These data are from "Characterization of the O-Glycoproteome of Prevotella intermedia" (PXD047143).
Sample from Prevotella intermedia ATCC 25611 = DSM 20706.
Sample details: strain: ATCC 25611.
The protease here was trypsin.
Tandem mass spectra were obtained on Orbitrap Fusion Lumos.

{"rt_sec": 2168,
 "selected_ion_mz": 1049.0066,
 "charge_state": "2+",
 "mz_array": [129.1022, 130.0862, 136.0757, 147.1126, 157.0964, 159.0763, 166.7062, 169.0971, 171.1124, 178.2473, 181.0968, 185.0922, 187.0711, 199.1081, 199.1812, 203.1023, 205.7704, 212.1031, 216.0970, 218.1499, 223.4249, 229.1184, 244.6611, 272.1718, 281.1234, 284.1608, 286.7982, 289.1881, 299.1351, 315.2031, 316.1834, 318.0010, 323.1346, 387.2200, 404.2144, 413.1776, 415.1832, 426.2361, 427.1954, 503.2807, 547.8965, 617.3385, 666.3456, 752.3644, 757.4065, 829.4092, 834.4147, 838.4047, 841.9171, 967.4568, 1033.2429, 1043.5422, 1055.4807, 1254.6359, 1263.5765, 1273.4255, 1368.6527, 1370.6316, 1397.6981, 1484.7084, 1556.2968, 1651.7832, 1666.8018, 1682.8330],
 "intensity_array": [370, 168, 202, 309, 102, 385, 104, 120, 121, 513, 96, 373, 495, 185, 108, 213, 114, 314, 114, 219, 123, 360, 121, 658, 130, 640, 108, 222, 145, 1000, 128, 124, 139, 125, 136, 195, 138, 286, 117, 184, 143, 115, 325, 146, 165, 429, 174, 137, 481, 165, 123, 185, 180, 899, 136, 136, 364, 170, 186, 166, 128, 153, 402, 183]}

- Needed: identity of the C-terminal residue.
  Residue: lysine (K).

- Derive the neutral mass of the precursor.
  2095.999 Da, where the mass equals 2 times (m/z − 1.00728).

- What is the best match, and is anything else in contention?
  TTVEPNSNPNTLYYVDAAK [99%]

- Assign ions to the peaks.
  y11 (1254.6359), b3-18 (284.1608), y7 (829.4092), y15 (1666.8018), b2-18 (185.0922), y1-18 (129.1022), y6 (666.3456), y1 (147.1126), internal-PNTL (426.2361), y3 (289.1881), y2 (218.1499), b2 (203.1023), imm. Y (136.0757), internal-PNSN (413.1776), y9 (1043.5422), y5 (503.2807), y1-17 (130.0862), internal-PNTLYY (752.3644), internal-PNS (299.1351), y4 (404.2144), internal-PNS-18 (281.1234), internal-NPNT (427.1954)